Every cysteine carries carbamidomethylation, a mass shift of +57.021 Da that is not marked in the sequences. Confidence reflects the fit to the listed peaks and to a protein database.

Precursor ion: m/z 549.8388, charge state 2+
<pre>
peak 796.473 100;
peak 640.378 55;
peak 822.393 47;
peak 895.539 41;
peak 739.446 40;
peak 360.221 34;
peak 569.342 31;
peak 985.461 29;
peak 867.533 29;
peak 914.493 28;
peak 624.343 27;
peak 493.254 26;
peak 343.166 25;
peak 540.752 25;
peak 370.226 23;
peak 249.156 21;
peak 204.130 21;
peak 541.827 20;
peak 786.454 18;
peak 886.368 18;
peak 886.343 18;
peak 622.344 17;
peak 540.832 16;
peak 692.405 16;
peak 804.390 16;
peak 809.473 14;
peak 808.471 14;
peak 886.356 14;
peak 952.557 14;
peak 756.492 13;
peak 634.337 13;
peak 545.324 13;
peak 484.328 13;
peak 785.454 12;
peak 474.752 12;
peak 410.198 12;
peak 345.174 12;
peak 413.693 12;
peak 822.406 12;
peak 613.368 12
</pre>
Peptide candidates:
1. RADIIAVGVGK, probability 0.99
PTMs: none | Calculated monoisotopic mass: 1097.6557 Da | Matched intensity: 39% | Backbone bonds with an ion: 7 of 10 | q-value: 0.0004 | From protein: Bifunctional protein FolD (folD, A0ABY6HMG5) | Position in protein: 204-214 | Stretches of unproven order: R1-D3
Peak annotations: 360.221 y4 | 756.492 y8 | 569.342 b5 | 640.378 b6 | 739.446 b7 | 370.226 b7(2+) | 796.473 b8 | 895.539 b9 | 952.557 b10 | 540.832 precursor-18(2+)

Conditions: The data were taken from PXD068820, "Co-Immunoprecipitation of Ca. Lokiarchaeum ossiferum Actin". Origin (species): Candidatus Lokiarchaeum ossiferum. Sample details: material: formaldehyde-crosslinked cell lysate; treatment: IgG beads (control); extract: immunoprecipitation, on-bead digest. The proteins were cleaved with trypsin. Source instrument: timsTOF HT.